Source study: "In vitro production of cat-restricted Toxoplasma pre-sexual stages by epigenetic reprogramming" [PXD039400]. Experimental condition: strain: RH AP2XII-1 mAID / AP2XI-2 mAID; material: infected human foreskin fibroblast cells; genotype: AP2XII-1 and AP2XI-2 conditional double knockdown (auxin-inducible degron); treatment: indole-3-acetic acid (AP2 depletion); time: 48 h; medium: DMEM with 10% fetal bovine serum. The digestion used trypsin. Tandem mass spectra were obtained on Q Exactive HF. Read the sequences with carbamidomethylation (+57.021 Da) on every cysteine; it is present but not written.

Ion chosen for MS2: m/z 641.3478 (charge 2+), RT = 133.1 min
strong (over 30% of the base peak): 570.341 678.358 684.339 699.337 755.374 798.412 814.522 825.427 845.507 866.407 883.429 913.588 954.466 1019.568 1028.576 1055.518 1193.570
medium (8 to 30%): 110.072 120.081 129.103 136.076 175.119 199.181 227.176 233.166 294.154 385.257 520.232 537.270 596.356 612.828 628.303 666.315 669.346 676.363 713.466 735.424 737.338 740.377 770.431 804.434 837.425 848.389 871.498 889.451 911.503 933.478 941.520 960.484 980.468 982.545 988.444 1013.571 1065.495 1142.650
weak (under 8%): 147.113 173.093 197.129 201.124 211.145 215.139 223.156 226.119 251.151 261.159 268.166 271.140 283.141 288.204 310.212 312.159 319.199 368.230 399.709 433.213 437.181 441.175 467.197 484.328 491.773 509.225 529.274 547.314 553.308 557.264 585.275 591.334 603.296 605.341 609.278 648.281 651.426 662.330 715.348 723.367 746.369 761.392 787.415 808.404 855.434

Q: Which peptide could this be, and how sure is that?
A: LLTAQAFW[Dioxidation]TAK
Confidence: 0.90

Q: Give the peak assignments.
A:
120.081	immonium F
129.103	y1-H2O
147.113	y1
199.181	a2
201.124	y2-NH3
227.176	b2
271.140	int(AQA)
310.212	b3-H2O
319.199	y3
433.213	y7-H2O²⁺
437.181	int(AFW[Dioxidation])
467.197	int(FW[Dioxidation]T)
537.270	y4
684.339	y5
755.374	y6
866.407	y7-NH3
883.429	y7
954.466	y8
1055.518	y9

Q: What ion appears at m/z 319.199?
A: Peak m/z 319.199 -> y3: the last 3 residues (TAK), charge 1+.

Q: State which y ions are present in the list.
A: y1, y3, y4, y5, y6, y7, y8 and y9.